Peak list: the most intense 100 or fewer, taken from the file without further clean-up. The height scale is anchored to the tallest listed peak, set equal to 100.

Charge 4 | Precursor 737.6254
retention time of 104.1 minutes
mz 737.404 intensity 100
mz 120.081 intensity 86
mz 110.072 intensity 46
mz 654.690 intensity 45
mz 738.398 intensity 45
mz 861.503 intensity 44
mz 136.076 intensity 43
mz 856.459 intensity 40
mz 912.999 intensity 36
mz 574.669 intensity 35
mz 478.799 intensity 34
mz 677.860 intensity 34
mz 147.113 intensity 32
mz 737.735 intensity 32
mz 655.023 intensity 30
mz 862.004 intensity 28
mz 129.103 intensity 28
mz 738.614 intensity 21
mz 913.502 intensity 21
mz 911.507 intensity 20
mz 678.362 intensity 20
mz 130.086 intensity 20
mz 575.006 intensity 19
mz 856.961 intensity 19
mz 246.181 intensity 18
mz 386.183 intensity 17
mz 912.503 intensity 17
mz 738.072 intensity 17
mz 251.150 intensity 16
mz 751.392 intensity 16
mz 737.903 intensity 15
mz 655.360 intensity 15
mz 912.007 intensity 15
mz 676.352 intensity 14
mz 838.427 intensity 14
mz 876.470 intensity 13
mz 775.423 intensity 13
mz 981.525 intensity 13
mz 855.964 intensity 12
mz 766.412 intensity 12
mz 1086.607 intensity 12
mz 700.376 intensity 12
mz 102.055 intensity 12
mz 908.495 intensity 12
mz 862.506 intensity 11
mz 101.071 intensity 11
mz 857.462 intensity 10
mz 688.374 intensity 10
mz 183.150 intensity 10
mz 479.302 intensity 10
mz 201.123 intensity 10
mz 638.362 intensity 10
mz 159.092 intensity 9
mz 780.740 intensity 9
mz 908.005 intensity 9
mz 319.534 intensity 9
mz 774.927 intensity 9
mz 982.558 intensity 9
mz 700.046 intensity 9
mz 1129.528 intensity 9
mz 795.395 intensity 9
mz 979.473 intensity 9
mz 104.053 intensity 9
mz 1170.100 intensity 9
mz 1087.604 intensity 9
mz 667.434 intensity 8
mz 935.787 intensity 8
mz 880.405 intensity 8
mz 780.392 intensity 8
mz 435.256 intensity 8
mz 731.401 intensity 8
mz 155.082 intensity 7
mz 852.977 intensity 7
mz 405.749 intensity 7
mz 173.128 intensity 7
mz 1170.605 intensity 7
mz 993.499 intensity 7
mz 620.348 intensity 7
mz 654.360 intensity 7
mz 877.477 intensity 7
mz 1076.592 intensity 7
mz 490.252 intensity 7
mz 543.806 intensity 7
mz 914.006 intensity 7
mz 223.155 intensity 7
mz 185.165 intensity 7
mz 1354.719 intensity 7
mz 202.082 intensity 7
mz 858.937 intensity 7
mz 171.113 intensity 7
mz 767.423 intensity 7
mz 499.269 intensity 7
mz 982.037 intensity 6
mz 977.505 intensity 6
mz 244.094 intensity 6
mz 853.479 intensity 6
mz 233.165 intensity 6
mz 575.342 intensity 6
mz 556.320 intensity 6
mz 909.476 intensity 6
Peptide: LHLQSTDYGNFLANEASPLTVSVIDDK, probability 90%
Calculated monoisotopic mass: 2946.4611 Da
Precursor error: +3.9 ppm
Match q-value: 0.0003
Protein: V-type proton ATPase subunit d 1 (Atp6v0d1, P51863)
Location: 47-73
Species: Mus musculus
Neutral mass: 2946.472 Da
Peak assignments: imm F 120.081, imm H 110.072, imm Y 136.076, y1 147.113, y1-H2O 129.103, y1-NH3 130.086, b2 251.150, y6 676.352, y8 876.470, y7 775.423, y10 1086.607, imm E 102.055, imm Q 101.071, b10 1129.528, b7 795.395, y10 isotope 1087.604, y8 isotope 877.477, y4 490.252, y10++ 543.806, a2 223.155

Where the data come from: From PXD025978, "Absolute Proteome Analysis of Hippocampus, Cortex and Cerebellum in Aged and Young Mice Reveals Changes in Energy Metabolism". The sample analysed here came from Mus musculus. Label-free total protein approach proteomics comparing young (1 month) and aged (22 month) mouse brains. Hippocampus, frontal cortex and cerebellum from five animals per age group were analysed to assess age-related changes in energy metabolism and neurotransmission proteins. Sample details: strain: C57BL/10J; extract: SDS lysate, MED FASP LysC and trypsin digest. Digestion of the proteins employed trypsin. The instrument in this experiment was Q Exactive HF; ions were fragmented by HCD.